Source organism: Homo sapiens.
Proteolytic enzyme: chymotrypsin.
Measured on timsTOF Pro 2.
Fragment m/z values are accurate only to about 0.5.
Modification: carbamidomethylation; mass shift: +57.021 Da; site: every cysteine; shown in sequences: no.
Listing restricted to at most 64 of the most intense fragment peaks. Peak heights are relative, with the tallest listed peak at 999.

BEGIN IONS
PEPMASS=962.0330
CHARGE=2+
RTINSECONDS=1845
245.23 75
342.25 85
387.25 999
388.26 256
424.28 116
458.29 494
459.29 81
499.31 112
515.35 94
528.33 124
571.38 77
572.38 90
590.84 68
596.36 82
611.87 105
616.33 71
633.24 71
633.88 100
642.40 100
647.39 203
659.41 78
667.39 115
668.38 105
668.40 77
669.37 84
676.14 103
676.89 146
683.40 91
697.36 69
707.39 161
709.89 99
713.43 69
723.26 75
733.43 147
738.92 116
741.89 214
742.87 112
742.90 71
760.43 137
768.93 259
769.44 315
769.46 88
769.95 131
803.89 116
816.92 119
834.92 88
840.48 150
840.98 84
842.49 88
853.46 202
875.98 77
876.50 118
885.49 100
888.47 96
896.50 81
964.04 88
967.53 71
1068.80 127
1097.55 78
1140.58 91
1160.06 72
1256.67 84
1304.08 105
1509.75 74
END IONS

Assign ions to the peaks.
y4 (387.25) | y5 +A (458.29) | y6 +L (571.38) | y7 +A (642.40) | y8 +A (713.43) | y10 +TA (885.49) | y14 (1256.67) | y18²⁺ (840.48) | y19²⁺ +A (875.98) | b7 (667.39) | b16²⁺ or y16-H2O²⁺ (733.43) | y4+i (388.26) | y5+i (459.29)

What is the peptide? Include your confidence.
ATAPVNIAGSRTAAALAPASL 0.99